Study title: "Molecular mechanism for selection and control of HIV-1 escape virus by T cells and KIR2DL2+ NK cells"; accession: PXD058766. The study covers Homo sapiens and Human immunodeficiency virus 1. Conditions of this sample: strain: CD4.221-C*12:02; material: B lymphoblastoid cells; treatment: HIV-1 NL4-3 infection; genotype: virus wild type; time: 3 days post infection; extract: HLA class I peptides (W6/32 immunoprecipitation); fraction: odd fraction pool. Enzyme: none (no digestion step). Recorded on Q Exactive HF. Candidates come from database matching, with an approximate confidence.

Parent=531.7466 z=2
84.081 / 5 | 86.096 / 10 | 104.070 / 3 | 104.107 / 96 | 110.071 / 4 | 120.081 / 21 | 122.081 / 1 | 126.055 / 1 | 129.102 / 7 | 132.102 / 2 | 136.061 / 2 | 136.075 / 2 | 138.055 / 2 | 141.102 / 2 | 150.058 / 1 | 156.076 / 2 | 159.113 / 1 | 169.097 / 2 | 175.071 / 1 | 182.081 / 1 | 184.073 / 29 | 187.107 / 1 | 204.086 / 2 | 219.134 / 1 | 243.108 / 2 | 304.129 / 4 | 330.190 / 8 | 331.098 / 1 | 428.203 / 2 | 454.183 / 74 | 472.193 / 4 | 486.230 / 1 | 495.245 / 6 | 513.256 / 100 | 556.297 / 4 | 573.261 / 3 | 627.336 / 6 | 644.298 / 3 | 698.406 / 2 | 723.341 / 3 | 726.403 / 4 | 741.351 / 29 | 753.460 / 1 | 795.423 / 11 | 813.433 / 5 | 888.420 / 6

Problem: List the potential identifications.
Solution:
1. SSFPASSGVSH (0.99)

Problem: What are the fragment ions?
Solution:
741.351 y8
120.081 imm F
888.420 y9
110.071 imm H
304.129 b3-H2O
573.261 y6
644.298 y7
723.341 y8-H2O
156.076 y1
243.108 y2
486.230 y5
175.071 b2

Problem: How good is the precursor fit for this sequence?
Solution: +0.8 ppm, based on a calculated m/z of 531.7462.

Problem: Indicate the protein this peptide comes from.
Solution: Germinal-center associated nuclear protein (MCM3AP, O60318, Homo sapiens), residues 56 to 66.

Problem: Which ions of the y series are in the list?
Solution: y1, y2, y5, y6, y7, y8 and y9.